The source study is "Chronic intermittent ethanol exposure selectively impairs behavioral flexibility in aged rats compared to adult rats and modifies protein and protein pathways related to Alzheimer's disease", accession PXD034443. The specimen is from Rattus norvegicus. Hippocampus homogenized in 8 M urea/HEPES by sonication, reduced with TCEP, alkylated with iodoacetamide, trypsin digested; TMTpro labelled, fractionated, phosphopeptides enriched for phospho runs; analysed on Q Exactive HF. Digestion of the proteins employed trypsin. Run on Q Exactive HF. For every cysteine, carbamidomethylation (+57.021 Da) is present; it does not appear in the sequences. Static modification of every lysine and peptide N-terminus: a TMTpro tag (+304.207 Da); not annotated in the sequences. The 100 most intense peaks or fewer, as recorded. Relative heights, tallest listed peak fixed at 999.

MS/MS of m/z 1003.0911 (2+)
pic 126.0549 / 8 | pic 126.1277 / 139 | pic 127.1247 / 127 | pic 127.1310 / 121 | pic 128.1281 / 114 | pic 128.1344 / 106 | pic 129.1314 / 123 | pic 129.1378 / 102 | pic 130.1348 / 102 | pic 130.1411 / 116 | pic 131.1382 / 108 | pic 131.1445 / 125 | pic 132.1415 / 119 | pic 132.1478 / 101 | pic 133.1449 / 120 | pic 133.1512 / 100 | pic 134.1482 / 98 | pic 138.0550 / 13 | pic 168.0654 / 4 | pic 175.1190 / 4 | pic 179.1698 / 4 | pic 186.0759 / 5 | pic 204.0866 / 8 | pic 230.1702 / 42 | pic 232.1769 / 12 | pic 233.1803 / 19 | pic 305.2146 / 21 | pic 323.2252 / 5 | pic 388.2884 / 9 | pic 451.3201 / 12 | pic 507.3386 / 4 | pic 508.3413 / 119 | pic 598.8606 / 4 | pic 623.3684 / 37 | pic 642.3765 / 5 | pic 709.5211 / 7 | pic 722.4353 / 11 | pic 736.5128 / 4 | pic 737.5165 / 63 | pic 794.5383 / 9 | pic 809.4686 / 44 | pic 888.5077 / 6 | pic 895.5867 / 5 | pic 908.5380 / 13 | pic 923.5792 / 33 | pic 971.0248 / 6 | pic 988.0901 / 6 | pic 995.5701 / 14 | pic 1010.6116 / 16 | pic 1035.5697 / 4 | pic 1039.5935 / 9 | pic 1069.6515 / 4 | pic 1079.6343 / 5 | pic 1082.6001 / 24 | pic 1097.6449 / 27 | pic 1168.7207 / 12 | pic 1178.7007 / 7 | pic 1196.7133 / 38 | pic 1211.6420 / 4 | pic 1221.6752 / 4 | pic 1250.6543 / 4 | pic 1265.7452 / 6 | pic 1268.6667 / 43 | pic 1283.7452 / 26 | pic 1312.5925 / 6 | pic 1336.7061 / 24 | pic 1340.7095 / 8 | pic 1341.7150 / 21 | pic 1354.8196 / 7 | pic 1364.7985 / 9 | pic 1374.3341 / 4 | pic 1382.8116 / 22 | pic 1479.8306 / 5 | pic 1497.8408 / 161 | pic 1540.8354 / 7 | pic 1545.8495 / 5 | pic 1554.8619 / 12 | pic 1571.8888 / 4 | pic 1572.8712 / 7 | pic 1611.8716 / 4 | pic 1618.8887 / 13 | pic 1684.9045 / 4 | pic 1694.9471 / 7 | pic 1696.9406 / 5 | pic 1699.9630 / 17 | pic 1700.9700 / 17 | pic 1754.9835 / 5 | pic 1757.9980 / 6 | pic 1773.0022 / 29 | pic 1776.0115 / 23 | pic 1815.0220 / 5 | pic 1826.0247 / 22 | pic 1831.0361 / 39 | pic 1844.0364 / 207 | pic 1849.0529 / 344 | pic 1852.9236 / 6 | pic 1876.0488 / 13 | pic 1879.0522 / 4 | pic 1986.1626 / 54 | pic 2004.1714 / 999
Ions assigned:
y_1+ +K: 451.3201
y_2+ +G: 508.3413
y_3+ +D: 623.3684
y_4+ +V: 722.4353
y_5+ +S: 809.4686
y_6+ +V: 908.5380
y_7+ +S: 995.5701
y_8+ +S: 1082.6001
y_9+ +E: 1211.6420
y_10+ +G: 1268.6667
b_1+ +K: 737.5165
b_2+ +G: 794.5383
b_3+ +E: 923.5792
b_4+ +S: 1010.6116
b_5+ +S: 1097.6449
b_6+ +V: 1196.7133
b_6++: 598.8606
b_7+ +S: 1283.7452
b_7++: 642.3765
b_8+ +V: 1382.8116
b_9+ +D: 1497.8408
b_10+ +G: 1554.8619
y_10-H2O+: 1250.6543
b_5-H2O+: 1079.6343
b_6-H2O+: 1178.7007
b_7-H2O+: 1265.7452
b_8-H2O+: 1364.7985
b_9-H2O+: 1479.8306
a_1+: 709.5211
a_3+: 895.5867
a_5+: 1069.6515
a_6+: 1168.7207
a_8+: 1354.8196
intact tag: 305.2146
reporter ion: 126.1277
reporter ion: 127.1247
reporter ion: 127.1310
reporter ion: 128.1281
reporter ion: 128.1344
reporter ion: 129.1314
reporter ion: 129.1378
reporter ion: 130.1348
reporter ion: 130.1411
reporter ion: 131.1382
reporter ion: 131.1445
reporter ion: 132.1415
reporter ion: 132.1478
reporter ion: 133.1449
reporter ion: 133.1512
reporter ion: 134.1482
Peptide: KGESSVSVDGK [almost certain]
Monoisotopic mass: 2004.1673 Da
Error: +0.2 ppm
Matched intensity: 56%
Cleavages seen: 10 of 10
Organism: Rattus norvegicus
Residues the ladder does not order: none